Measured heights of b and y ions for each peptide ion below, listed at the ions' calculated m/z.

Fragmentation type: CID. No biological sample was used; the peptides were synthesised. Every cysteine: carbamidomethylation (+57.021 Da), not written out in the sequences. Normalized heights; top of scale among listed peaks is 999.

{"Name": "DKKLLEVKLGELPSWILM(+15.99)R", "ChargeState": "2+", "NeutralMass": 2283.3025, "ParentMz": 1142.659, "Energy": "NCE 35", "moz": [322.154, 372.224, 435.238, 485.308, 534.345, 548.323, 598.392, 609.321, 627.377, 727.435, 734.402, 779.445, 821.434, 826.503, 843.966, 869.001, 900.508, 918.487, 925.543, 954.598, 957.050, 982.085, 1021.098, 1031.571, 1055.603, 1067.682, 1085.145, 1124.704, 1160.613, 1217.635, 1253.746, 1330.719, 1366.830, 1458.814, 1463.883, 1550.915, 1557.882, 1686.925, 1736.995, 1800.009, 1850.079, 1913.093, 1963.163], "relInt": [2, 13, 37, 52, 4, 32, 99, 5, 6, 172, 26, 11, 26, 468, 12, 18, 37, 697, 16, 275, 78, 15, 152, 413, 41, 775, 834, 367, 146, 999, 418, 569, 858, 410, 32, 27, 235, 142, 97, 84, 87, 34, 30], "ion": ["y2", "b3", "y3", "b4", "b9²⁺", "y4", "b5", "y10²⁺", "b11²⁺", "b6", "y5", "y13²⁺", "y6", "b7", "y14²⁺", "b15²⁺", "y15²⁺", "y7", "b16²⁺", "b8", "y16²⁺", "b17²⁺", "y17²⁺", "y8", "b18²⁺", "b9", "y18²⁺", "b10", "y9", "y10", "b11", "y11", "b12", "y12", "b13", "b14", "y13", "y14", "b15", "y15", "b16", "y16", "b17"]}

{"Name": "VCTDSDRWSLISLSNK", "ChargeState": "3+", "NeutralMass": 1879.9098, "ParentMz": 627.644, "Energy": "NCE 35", "moz": [231.140, 260.106, 261.156, 331.198, 348.188, 361.154, 417.674, 431.256, 461.272, 476.181, 510.714, 524.295, 548.304, 554.230, 563.213, 602.346, 610.772, 659.859, 661.388, 667.314, 678.240, 703.375, 710.830, 760.889, 767.372, 774.472, 810.888, 811.413, 834.341, 861.504, 891.428, 1020.420, 1047.583, 1107.452, 1203.684, 1220.536, 1318.711, 1333.620], "relInt": [1, 47, 11, 10, 14, 5, 6, 2, 20, 8, 7, 5, 113, 26, 14, 30, 50, 10, 93, 33, 5, 77, 18, 111, 14, 34, 12, 999, 20, 22, 161, 2, 4, 8, 1, 10, 1, 1], "ion": ["y4²⁺", "b2", "y2", "y6²⁺", "y3", "b3", "b7²⁺", "y8²⁺", "y4", "b4", "b8²⁺", "y9²⁺", "y5", "b9²⁺", "b5", "y10²⁺", "b10²⁺", "y11²⁺", "y6", "b11²⁺", "b6", "y12²⁺", "b12²⁺", "y13²⁺", "b13²⁺", "y7", "b14²⁺", "y14²⁺", "b7", "y8", "y15²⁺", "b8", "y9", "b9", "y10", "b10", "y11", "b11"]}

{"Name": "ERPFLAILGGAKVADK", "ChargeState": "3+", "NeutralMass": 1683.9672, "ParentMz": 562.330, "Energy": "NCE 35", "moz": [262.140, 280.674, 286.151, 316.192, 322.182, 333.177, 344.703, 357.700, 373.214, 383.204, 414.242, 429.756, 432.245, 470.784, 486.298, 499.295, 521.816, 527.806, 530.272, 560.340, 578.358, 627.372, 631.377, 643.356, 676.906, 688.399, 700.419, 712.425, 714.393, 745.420, 769.938, 827.477, 858.504, 940.561, 971.588, 997.583, 1042.625, 1054.604, 1125.641, 1155.710, 1253.736], "relInt": [26, 6, 33, 13, 11, 29, 53, 180, 209, 3, 237, 314, 79, 111, 75, 58, 40, 9, 26, 1, 4, 18, 43, 87, 61, 242, 76, 131, 613, 999, 303, 682, 306, 103, 32, 25, 5, 10, 34, 1, 11], "ion": ["y2", "y5²⁺", "b2", "y6²⁺", "b5²⁺", "y3", "y7²⁺", "b6²⁺", "y8²⁺", "b3", "b7²⁺", "y9²⁺", "y4", "b8²⁺", "y10²⁺", "b9²⁺", "y11²⁺", "b10²⁺", "b4", "y5", "y12²⁺", "b12²⁺", "y6", "b5", "b13²⁺", "y7", "y14²⁺", "b14²⁺", "b6", "y8", "b15²⁺", "b7", "y9", "b8", "y10", "b9", "y11", "b10", "b11", "y12", "b12"]}

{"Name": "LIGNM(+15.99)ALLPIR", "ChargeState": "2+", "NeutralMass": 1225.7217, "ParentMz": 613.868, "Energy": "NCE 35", "moz": [175.119, 227.175, 284.197, 288.203, 306.216, 385.256, 398.240, 415.252, 498.340, 500.784, 545.275, 611.424, 616.312, 682.461, 729.396, 829.496, 842.480, 939.533, 943.539, 1000.561, 1052.617, 1113.645], "relInt": [18, 49, 9, 10, 1, 999, 18, 37, 565, 124, 48, 1, 38, 211, 202, 69, 306, 8, 34, 563, 47, 3], "ion": ["y1", "b2", "b3", "y2", "y5²⁺", "y3", "b4", "y7²⁺", "y4", "y9²⁺", "b5", "y5", "b6", "y6", "b7", "y7", "b8", "b9", "y8", "y9", "b10", "y10"]}

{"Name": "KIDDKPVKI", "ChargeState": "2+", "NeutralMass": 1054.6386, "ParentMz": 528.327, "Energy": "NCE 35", "moz": [228.663, 242.186, 260.197, 349.198, 350.224, 357.213, 359.265, 398.732, 407.737, 456.318, 462.779, 464.279, 472.240, 584.413, 600.335, 697.388, 699.440, 796.456, 814.467, 924.551, 927.551], "relInt": [2, 50, 124, 15, 6, 79, 17, 55, 40, 100, 999, 104, 482, 210, 73, 2, 115, 286, 238, 24, 155], "ion": ["y4²⁺", "b2", "y2", "b6²⁺", "y6²⁺", "b3", "y3", "b7²⁺", "y7²⁺", "y4", "b8²⁺", "y8²⁺", "b4", "y5", "b5", "b6", "y6", "b7", "y7", "b8", "y8"]}